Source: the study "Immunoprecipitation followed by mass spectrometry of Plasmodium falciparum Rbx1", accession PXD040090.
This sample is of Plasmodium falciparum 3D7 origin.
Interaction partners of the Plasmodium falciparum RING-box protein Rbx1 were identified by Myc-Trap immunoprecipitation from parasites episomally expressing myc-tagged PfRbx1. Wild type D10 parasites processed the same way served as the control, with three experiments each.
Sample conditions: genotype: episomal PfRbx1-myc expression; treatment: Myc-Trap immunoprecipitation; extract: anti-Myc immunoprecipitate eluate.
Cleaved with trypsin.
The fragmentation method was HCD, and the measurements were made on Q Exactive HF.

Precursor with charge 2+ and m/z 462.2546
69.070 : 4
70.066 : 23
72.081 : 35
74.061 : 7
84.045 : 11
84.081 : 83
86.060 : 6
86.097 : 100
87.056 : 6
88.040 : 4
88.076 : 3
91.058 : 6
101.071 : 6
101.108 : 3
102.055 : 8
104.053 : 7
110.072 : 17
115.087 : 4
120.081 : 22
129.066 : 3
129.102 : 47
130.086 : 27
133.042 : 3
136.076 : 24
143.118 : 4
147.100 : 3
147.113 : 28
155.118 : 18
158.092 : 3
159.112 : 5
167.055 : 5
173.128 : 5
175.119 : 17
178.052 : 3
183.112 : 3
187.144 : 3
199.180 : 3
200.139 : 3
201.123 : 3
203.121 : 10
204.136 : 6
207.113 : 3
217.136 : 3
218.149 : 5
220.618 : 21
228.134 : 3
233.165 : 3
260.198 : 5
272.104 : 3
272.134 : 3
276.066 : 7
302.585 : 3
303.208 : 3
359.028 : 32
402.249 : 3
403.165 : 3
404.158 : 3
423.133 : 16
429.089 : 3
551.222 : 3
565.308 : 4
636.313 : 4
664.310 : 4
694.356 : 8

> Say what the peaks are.
- 147.113: y1+
- 260.198: y2+
- 404.158: b3+
- 551.222: b4+
- 664.310: b5+
- 129.102: y1-H2O+
- 130.086: y1-NH3+
- 272.104: b2-NH3+
- 101.108: a1+
- 636.313: a5+
- 423.133: internal C[Carbamidomethyl]DF
- 84.081: K-NH3 immonium
- 86.097: L/I immonium
- 88.040: D immonium
- 120.081: F immonium
- 133.042: C(cam) immonium

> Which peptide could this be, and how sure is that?
KC[Carbamidomethyl]DFLIK (fairly confident)

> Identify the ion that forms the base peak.
The ion at m/z 86.097 is L/I immonium, corresponding to the immonium ion of leucine or isoleucine.

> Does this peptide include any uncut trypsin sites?
n = 1; after K1.

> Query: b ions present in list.
b3, b4 and b5.